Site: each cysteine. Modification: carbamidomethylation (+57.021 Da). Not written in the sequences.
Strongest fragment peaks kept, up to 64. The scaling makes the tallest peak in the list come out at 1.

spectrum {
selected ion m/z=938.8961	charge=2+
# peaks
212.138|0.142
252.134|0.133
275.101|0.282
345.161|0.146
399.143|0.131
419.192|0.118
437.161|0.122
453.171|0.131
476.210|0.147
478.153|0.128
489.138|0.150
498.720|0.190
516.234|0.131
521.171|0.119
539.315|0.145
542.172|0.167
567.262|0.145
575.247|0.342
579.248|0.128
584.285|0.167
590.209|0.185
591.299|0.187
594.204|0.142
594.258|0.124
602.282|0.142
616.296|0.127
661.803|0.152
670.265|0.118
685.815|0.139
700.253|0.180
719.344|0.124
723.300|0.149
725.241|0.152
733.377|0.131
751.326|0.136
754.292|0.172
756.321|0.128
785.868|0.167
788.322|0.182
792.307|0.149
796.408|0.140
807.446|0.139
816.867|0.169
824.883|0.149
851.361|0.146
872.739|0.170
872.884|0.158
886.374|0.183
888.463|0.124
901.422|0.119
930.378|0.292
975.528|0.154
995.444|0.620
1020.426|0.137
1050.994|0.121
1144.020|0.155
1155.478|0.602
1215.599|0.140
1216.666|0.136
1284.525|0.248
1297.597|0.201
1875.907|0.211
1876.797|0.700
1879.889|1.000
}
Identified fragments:
275.101  b2-NH3+
575.247  b5-H2O+
591.299  y5+
751.326  y6+
930.378  p-NH3++
995.444  y8+
1155.478  y9+
1284.525  y10+
Sequence: QYDSVECPFCDEVTK [strong, 90%]
Precursor error: +6.5 ppm
Matched intensity: 22%
Backbone bonds with an ion: 5 of 14
From protein: Cyclin-dependent kinase 9 (Cdk9, Q99J95)
Protein positions: 4-18

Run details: Sample organism: Mus musculus. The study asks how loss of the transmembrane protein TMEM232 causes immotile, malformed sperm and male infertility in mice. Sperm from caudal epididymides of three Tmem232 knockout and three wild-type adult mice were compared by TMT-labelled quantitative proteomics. Conditions of this sample: material: sperm from caudal epididymis; time: 8 weeks old; multiplexed genotypes: Tmem232 knockout and wild type. Digestion enzyme: trypsin. Note that the instrument was timsTOF Pro. These are deconvoluted peaks, so an ion of higher charge, the precursor included, can appear at its 1+ m/z.